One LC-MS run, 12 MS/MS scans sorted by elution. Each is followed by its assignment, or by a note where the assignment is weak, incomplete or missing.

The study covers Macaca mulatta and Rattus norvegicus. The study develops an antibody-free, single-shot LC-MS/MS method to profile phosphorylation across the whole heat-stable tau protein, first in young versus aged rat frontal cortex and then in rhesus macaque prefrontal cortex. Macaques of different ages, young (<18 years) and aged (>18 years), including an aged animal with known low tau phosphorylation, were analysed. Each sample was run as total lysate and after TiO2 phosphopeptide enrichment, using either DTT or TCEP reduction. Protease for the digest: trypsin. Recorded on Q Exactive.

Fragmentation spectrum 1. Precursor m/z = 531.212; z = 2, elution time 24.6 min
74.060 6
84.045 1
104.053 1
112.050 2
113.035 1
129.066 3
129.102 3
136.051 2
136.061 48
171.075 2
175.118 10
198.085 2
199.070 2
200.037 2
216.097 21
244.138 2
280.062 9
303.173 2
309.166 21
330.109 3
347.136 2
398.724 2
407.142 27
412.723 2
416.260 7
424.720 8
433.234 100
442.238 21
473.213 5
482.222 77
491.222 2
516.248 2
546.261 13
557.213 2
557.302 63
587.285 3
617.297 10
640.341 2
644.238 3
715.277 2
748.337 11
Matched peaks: 175.118 = y1 +R | 303.173 = y2 +Q | 557.213 = y4 +S[+79.9663]S | 644.238 = y5 +S | 715.277 = y6 +A | 216.097 = b2 +TN | 347.136 = b3 +M | 546.261 = y5-H3PO4 | 617.297 = y6-H3PO4 | 748.337 = y7-H3PO4 | 198.085 = b2-H2O | 199.070 = b2-NH3 | 330.109 = b3-NH3 | 74.060 = a1 | 482.222 = precursor-H3PO4++ | 84.045 = immonium Q-NH3 | 104.053 = immonium M
Peptide: TNMASS[+79.9663]SQR (prob. 45%) / TNMAS[+79.9663]SSQR (prob. 30%) / TNMASSS[+79.9663]QR (prob. 20%)

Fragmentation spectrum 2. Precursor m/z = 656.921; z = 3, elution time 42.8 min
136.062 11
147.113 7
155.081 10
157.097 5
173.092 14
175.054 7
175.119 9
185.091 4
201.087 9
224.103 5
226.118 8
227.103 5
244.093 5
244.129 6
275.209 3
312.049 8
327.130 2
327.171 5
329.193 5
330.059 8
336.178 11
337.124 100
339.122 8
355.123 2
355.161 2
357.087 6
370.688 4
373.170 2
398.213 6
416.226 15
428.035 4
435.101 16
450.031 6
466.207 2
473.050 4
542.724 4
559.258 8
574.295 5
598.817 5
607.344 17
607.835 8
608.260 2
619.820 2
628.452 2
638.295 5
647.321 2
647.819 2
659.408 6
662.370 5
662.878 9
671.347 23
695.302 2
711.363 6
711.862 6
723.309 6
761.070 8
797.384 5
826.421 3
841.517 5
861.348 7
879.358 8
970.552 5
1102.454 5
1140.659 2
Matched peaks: 175.119 = y1 +R | 416.226 = y4 +PGS | 574.295 = y6 +GT | 671.347 = y7 +P | 336.178 = y7++ | 723.309 = b7 | 398.213 = y4-H2O | 327.171 = y7-H2O++ | 370.688 = y8-H3PO4++ | 797.384 = y9-H3PO4 | 879.358 = b9-H3PO4
Peptide: SGDRSGYSS[+79.9663]PGS[+79.9663]PGTPGSR (prob. 65%) / SGDRSGYS[+79.9663]SPGS[+79.9663]PGTPGSR (prob. 25%)

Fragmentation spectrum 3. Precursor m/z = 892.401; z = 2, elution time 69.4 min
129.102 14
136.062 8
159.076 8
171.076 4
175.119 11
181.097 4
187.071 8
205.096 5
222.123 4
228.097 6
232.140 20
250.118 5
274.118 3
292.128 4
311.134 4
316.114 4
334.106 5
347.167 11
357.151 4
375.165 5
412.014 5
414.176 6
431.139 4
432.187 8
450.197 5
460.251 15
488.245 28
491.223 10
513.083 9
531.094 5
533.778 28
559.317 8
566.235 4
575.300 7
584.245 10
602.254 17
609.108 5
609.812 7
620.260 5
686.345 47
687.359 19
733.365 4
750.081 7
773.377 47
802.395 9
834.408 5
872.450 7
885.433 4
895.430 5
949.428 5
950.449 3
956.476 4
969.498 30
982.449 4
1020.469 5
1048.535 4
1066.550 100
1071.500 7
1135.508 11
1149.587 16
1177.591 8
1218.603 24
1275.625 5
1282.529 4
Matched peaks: 175.119 = y1 +R | 488.245 = y4 +PSE | 686.345 = y6 +PT | 773.377 = y7 +S | 872.450 = y8 +V | 969.498 = y9 +P | 1066.550 = y10 +P | 533.778 = y10++ | 205.096 = b2 +FG | 292.128 = b3 +S | 450.197 = b5 +TG | 1048.535 = y10-H2O | 1149.587 = y11-H3PO4 | 575.300 = y11-H3PO4++ | 274.118 = b3-H2O | 375.165 = b4-H2O | 432.187 = b5-H2O | 620.260 = b7-H3PO4 | 159.076 = int TG
Peptide: FGSTGST[+79.9663]PPVSPTPSER (prob. 98%)
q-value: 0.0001
Likely co-fragmented peptide: DAEDAM[+15.9949]DAM[+15.9949]DGAVLDGR (2+, m/z 892.36): 187.071 = b2 | 232.140 = y2 | 316.114 = b3 | 347.167 = y3 | 431.139 = b4 | 460.251 = y4 | 559.317 = y5 | 1020.469 = y10 | 1135.508 = y11 | 1282.529 = y12

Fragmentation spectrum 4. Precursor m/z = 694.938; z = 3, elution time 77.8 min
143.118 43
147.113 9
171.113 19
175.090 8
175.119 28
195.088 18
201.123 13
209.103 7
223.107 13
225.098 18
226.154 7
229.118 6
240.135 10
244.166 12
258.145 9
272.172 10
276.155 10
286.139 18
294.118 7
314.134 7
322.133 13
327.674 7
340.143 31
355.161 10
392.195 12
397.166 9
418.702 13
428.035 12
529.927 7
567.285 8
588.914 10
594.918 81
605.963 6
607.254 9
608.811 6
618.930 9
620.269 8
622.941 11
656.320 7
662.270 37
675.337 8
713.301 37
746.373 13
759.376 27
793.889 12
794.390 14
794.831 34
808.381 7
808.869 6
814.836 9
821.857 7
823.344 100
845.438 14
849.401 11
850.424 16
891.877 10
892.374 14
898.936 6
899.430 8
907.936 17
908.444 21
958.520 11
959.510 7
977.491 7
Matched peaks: 175.119 = y1 +R | 327.674 = y5++ | 392.195 = y6++ +E | 340.143 = b3 +MAH | 397.166 = b4 +G | 620.269 = y10-H3PO4++ | 713.301 = y12-H3PO4++ | 794.831 = y13-H3PO4++ | 823.344 = y14-H3PO4++ | 891.877 = y15-H3PO4++ | 322.133 = b3-H2O | 175.090 = a2 | 662.270 = precursor-H3PO4+++ | 892.374 = y15-H3PO4++ iso1
Peptide: MAHGYGEES[+79.9663]EEERGHER (prob. 99%)

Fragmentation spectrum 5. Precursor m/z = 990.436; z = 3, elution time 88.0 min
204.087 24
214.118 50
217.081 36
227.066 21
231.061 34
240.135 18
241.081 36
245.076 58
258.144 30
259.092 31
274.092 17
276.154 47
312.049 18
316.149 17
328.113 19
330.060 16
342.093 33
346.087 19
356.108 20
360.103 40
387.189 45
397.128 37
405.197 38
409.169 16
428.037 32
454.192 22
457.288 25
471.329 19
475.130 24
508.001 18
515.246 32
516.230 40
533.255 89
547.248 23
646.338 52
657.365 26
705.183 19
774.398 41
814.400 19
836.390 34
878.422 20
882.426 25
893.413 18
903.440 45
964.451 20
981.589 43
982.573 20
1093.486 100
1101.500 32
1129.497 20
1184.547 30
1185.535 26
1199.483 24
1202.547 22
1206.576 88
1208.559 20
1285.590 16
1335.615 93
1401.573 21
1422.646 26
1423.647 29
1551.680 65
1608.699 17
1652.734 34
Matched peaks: 276.154 = y2 +EK | 405.197 = y3 +E | 533.255 = y4 +Q | 646.338 = y5 +I | 774.398 = y6 +Q | 903.440 = y7 +E | 1199.483 = y9 +S[+79.9663]E | 1401.573 = y11 +TT | 258.144 = y2-H2O | 387.189 = y3-H2O | 515.246 = y4-H2O | 516.230 = y4-NH3 | 1101.500 = y9-H3PO4 | 1202.547 = y10-H3PO4 | 241.081 = b2-NH3 | 454.192 = b4-NH3 | 836.390 = b7-NH3 | 964.451 = b8-NH3 | 1093.486 = b9-NH3 | 547.248 = b9-NH3++ | 1206.576 = b10-NH3 | 1335.615 = b11-NH3 | 1422.646 = b12-NH3 | 1551.680 = b13-NH3 | 1652.734 = b14-NH3 | 214.118 = int VN | 217.081 = int ES | 259.092 = int EE | 1423.647 = b12-NH3 iso1
Peptide: QEVNPERQEIESETTS[+79.9663]EEQIQEEK (prob. 90%)
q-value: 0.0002

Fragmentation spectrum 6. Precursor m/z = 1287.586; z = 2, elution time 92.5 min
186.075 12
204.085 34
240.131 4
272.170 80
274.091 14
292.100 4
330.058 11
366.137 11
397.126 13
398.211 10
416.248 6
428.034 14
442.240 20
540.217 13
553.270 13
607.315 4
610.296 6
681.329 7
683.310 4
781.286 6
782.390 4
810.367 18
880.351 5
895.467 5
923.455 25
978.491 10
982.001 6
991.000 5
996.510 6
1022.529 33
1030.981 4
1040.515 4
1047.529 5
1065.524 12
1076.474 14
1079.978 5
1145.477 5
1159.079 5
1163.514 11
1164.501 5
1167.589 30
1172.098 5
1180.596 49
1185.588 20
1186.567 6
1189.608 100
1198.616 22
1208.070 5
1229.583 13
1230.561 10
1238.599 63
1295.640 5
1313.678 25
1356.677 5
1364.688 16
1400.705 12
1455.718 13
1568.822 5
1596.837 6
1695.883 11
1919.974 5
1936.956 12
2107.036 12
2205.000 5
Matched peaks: 272.170 = y2 +PR | 540.217 = y4 +TS[+79.9663] | 1079.978 = y19++ | 553.270 = b5 | 610.296 = b6 +G | 681.329 = b7 +A | 810.367 = b8 +E | 923.455 = b9 +I | 1022.529 = b10 +V | 1185.588 = b11 +Y | 1313.678 = b12 +K | 1400.705 = b13 +S | 1596.837 = b15 +PV | 1695.883 = b16 +V | 442.240 = y4-H3PO4 | 781.286 = y7-H3PO4 | 880.351 = y8-H3PO4 | 1076.474 = y10-H3PO4 | 1163.514 = y11-H3PO4 | 1030.981 = y19-H3PO4++ | 1167.589 = b11-H2O | 1936.956 = b19-H3PO4 | 2205.000 = b21-H3PO4 | 1238.599 = precursor-H3PO4++
Peptide: AKTDHGAEIVYKSPVVS[+79.9663]GDTS[+79.9663]PR (prob. 98%)

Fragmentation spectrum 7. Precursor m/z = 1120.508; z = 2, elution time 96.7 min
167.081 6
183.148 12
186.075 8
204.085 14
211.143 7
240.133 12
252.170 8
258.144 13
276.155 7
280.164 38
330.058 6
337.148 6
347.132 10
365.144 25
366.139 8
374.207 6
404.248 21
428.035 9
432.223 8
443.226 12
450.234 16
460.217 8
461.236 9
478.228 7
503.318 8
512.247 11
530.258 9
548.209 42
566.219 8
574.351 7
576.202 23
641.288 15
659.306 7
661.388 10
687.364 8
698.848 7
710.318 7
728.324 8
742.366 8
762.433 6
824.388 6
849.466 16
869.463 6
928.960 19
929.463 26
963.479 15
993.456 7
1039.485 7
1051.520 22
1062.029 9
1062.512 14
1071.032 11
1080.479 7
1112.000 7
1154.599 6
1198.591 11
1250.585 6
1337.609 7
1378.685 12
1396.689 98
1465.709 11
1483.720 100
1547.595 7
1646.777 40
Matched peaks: 276.155 = y2 +EK | 404.248 = y3 +K | 503.318 = y4 +V | 574.351 = y5 +A | 661.388 = y6 +S | 762.433 = y7 +T | 849.466 = y8 +S | 1051.520 = y10 +SD | 1198.591 = y11 +F | 1396.689 = y13 +PT | 698.848 = y13++ | 1483.720 = y14 +S | 742.366 = y14++ | 1646.777 = y15 +Y | 928.960 = y17++ +PL | 258.144 = y2-H2O | 1378.685 = y13-H2O | 1465.709 = y14-H2O | 963.479 = y18-H3PO4++ | 576.202 = b5-H2O | 659.306 = b6-H3PO4 | 1112.000 = precursor-NH3++ | 183.148 = int PL-CO | 211.143 = int PL | 374.207 = int PLY | 461.236 = int PLYS | 929.463 = y17++ iso1
Peptide: ESS[+79.9663]PLYSPTFSDSTSAVKEK (prob. 95%)

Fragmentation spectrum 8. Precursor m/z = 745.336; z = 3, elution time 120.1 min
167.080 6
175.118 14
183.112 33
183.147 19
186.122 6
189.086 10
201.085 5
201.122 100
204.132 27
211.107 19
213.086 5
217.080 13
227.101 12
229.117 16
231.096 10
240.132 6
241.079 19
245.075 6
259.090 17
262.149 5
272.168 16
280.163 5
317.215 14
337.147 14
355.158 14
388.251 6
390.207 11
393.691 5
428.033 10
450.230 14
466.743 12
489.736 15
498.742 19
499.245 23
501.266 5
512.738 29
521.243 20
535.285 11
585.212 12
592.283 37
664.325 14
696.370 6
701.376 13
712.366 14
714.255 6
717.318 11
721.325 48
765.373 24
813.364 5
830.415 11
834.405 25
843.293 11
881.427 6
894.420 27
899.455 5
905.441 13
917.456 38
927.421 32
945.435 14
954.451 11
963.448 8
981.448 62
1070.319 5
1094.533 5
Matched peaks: 204.132 = y2 +GK | 317.215 = y3 +L | 388.251 = y4 +A | 535.285 = y5 +M[+15.9949] | 664.325 = y6 +E | 765.373 = y7 +T | 894.420 = y8 +E | 981.448 = y9 +S | 1094.533 = y10 +L | 229.117 = b2 +EV | 186.122 = y2-H2O | 701.376 = y7-CH4SO | 830.415 = y8-CH4SO | 954.451 = y18-H3PO4++ | 211.107 = b2-H2O | 355.158 = b4-H2O | 945.435 = b9-H3PO4 | 201.122 = a2
Peptide: EVGSLKDM[+15.9949]S[+79.9663]PLSETEM[+15.9949]ALGK (prob. 80%) / EVGS[+79.9663]LKDM[+15.9949]SPLSETEM[+15.9949]ALGK (prob. 20%)

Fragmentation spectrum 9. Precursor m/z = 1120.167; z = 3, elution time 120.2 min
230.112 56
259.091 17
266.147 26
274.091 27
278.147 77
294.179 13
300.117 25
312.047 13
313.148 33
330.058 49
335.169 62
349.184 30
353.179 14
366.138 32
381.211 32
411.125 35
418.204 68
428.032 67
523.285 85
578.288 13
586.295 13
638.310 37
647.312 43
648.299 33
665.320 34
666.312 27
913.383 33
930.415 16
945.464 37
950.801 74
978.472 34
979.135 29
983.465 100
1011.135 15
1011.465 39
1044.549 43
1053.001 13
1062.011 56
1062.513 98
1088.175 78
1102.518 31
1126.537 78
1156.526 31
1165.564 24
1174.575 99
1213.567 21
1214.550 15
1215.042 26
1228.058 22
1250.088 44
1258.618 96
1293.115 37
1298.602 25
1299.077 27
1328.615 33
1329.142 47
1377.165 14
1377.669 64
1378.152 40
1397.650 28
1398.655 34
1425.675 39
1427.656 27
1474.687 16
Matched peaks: 294.179 = y2 +FK | 381.211 = y3 +S | 523.285 = y5 +AA | 638.310 = y6 +D | 930.415 = y8 +YE | 1126.537 = y10 +PV | 1213.567 = y11 +S | 1397.650 = y13 +PS | 1062.011 = y19++ | 1174.575 = y21++ +PQ | 1258.618 = y23++ +PA | 1474.687 = y27++ | 230.112 = b2 +TQ | 411.125 = b3 +T[+79.9663] | 1215.042 = b22++ | 1011.465 = y9-H2O | 1053.001 = y19-H2O++ | 1165.564 = y21-H2O++ | 1250.088 = y23-NH3++ | 1293.115 = y24-H3PO4++ | 1377.165 = y26-H3PO4++ | 313.148 = b3-H3PO4 | 578.288 = b6-H3PO4 | 913.383 = b9-H3PO4 | 266.147 = int PPA | 1062.513 = y19++ iso1 | 1398.655 = y13 iso1
Peptide: TQT[+79.9663]PPAS[+79.9663]PAPQPTEERLPSSPVYEDAASFK (prob. 50%) / TQT[+79.9663]PPASPAPQPT[+79.9663]EERLPSSPVYEDAASFK (prob. 40%)

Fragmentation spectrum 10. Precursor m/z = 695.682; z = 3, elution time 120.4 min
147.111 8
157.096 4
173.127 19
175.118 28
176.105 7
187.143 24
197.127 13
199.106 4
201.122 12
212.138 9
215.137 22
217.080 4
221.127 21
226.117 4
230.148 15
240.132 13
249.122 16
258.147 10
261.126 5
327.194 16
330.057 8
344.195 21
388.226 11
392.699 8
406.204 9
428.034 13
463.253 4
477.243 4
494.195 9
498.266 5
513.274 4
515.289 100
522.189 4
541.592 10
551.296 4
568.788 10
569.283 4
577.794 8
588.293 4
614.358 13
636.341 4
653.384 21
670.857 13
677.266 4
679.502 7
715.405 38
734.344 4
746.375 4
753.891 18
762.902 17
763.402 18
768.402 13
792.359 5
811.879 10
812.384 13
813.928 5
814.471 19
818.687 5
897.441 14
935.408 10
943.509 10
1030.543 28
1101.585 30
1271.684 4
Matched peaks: 175.118 = y1 +R | 515.289 = y4 +PKD | 258.147 = y4++ | 614.358 = y5 +V | 715.405 = y6 +T | 814.471 = y7 +V | 943.509 = y8 +E | 1030.543 = y9 +S | 1101.585 = y10 +A | 551.296 = y10++ | 1271.684 = y12 +GI | 636.341 = y12++ | 811.879 = y15++ +PSS[+79.9663] | 215.137 = b2 +IT | 463.253 = b4 +FT | 498.266 = y4-NH3 | 670.857 = y13-H3PO4++ | 762.902 = y15-H3PO4++ | 197.127 = b2-H2O | 344.195 = b3-H2O | 187.143 = a2 | 173.127 = int VT-CO | 199.106 = int TP | 201.122 = int VT | 217.080 = int SE | 221.127 = int TF-CO | 249.122 = int TF | 522.189 = int PSS[+79.9663]GI | 763.402 = y15-H3PO4++ iso1 | 812.384 = y15++ iso1
Peptide: ITFTPSS[+79.9663]GIASEVTVPKDR (prob. 85%) / ITFTPS[+79.9663]SGIASEVTVPKDR (prob. 10%)

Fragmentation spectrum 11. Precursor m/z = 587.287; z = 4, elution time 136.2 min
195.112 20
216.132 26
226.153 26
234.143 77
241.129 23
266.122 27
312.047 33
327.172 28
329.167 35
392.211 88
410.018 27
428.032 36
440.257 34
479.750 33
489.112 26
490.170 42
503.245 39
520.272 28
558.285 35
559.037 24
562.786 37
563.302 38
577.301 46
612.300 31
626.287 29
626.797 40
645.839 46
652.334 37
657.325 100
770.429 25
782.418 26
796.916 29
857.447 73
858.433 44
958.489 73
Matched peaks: 234.143 = y2 +SK | 392.211 = y4 +GT | 520.272 = y5 +Q | 657.325 = y6 +H | 329.167 = y6++ | 857.447 = y8 +SL | 958.489 = y9 +T | 479.750 = y9++ | 626.287 = b10++ | 216.132 = y2-H2O | 503.245 = y5-NH3 | 241.129 = b2-NH3 | 327.172 = b3-H3PO4 | 440.257 = b4-H3PO4 | 652.334 = b6-H3PO4 | 577.301 = b10-H3PO4++ | 645.839 = b11-H3PO4++ | 562.786 = precursor-H3PO4++++ | 266.122 = int HQ
Peptide: TRS[+79.9663]LPDRTPFHTSLHQGTSK (prob. 80%) / T[+79.9663]RSLPDRTPFHTSLHQGTSK (prob. 15%)

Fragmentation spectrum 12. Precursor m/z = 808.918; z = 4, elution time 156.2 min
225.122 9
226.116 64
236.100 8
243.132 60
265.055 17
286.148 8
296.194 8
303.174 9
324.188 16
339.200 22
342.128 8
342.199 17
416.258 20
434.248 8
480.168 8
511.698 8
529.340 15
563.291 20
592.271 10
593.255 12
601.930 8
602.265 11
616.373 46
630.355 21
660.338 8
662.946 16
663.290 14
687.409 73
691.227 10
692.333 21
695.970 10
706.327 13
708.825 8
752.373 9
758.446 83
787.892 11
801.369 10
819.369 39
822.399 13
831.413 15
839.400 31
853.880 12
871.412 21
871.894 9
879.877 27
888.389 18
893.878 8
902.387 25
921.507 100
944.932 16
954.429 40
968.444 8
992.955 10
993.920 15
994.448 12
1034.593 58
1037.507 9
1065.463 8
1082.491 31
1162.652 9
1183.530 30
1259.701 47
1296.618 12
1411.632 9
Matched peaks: 303.174 = y2 +QR | 416.258 = y3 +L | 529.340 = y4 +L | 616.373 = y5 +S | 687.409 = y6 +A | 758.446 = y7 +A | 921.507 = y8 +Y | 1034.593 = y9 +L | 1162.652 = y10 +Q | 1259.701 = y11 +P | 630.355 = y11++ | 286.148 = y2-NH3 | 339.200 = int PQL
Peptide: TLPS[+79.9663]PPPEEAHLPLAGQASPQLYAASLLQR (prob. 60%) / TLPSPPPEEAHLPLAGQAS[+79.9663]PQLYAASLLQR (prob. 25%) / T[+79.9663]LPSPPPEEAHLPLAGQASPQLYAASLLQR (prob. 5%)